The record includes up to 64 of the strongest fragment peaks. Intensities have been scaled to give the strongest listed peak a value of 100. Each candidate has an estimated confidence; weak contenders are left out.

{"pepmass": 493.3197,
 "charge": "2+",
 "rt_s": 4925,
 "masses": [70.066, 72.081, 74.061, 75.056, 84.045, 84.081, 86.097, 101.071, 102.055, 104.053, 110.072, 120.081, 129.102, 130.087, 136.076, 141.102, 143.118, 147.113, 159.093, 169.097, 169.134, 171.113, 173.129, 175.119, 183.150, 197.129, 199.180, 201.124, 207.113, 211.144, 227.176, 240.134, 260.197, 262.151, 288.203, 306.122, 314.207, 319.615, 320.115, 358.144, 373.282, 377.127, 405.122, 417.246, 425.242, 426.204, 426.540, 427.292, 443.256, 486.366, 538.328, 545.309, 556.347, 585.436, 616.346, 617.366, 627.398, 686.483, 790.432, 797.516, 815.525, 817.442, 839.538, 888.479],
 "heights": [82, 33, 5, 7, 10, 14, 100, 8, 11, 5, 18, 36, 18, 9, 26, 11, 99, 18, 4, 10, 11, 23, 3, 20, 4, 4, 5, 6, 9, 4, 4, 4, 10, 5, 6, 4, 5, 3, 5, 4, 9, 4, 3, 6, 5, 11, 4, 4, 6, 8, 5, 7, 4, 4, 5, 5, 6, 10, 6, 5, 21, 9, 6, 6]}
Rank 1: GIETVLLIK
Assignment confidence: 0.99
Close rivals: n/a
Modified residues: none; Elemental formula: C46H84N10O13; Calculated monoisotopic mass: 984.6219 Da; Bonds covered: 7 of 8; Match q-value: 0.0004; Organism: Homo sapiens
What each peak is: 72.081 imm V, 74.061 imm T, 84.045 imm E-18, 84.081 imm K-17, 86.097 imm L/I, 102.055 imm E, 129.102 y1-18, 130.087 y1-17, 143.118 a2, 147.113 y1, 171.113 b2, 173.129 internal TV-28, 199.180 internal LL-28, 201.124 internal TV, 227.176 internal LL, 260.197 y2, 314.207 internal TVL, 373.282 y3, 427.292 internal TVLL, 486.366 y4, 585.436 y5, 686.483 y6, 797.516 y7-18, 815.525 y7

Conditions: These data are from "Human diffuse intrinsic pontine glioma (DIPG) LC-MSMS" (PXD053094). The sample was taken from Homo sapiens. Sample conditions: material: anti-Flag immunoprecipitate from whole-cell lysate; extract: Flag affinity pull-down, SDS-PAGE gel bands. Proteins were digested with trypsin. Run on Q Exactive HF, fragmented with HCD.